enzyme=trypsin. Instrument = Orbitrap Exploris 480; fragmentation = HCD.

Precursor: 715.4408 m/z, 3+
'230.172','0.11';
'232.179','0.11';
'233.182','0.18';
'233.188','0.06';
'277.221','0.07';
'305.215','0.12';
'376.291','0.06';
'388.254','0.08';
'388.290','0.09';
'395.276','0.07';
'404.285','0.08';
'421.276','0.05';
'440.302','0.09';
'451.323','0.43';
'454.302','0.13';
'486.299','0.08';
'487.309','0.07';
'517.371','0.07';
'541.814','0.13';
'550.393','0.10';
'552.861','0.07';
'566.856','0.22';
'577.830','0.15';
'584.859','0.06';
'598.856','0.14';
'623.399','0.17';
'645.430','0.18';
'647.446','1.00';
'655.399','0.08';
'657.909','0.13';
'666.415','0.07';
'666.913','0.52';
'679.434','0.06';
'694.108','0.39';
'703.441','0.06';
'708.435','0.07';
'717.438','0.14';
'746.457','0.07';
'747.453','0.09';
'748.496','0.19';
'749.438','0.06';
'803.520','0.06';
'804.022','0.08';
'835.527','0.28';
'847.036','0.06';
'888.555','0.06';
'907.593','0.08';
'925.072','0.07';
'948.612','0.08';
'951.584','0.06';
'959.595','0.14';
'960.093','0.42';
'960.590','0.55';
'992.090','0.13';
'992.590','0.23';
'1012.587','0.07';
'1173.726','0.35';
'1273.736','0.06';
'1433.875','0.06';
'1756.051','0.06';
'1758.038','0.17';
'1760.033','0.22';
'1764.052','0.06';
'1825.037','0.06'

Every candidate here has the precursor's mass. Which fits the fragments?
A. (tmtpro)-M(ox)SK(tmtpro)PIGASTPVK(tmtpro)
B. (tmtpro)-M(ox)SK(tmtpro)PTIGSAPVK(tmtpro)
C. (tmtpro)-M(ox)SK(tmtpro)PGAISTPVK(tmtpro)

(tmtpro)-M(ox)SK(tmtpro)PGAISTPVK(tmtpro), choice C. Matched b and y ions by option: 11 for A, 8 for B and 13 for C.

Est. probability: 99%
Fragment matches:
305.215: intact tag
451.323: y(1)
486.299: b(3)++
550.393: y(2)
598.856: b(6)++
647.446: y(3)
655.399: b(7)++
694.108: prec-CH4SO+++
748.496: y(4)
749.438: b(9)++
803.520: y(10)++
804.022: y(10)++ isotope
835.527: y(5)
847.036: y(11)++
907.593: b(3)-CH4SO
948.612: y(6)
1173.726: y(9)
1433.875: b(9)-CH4SO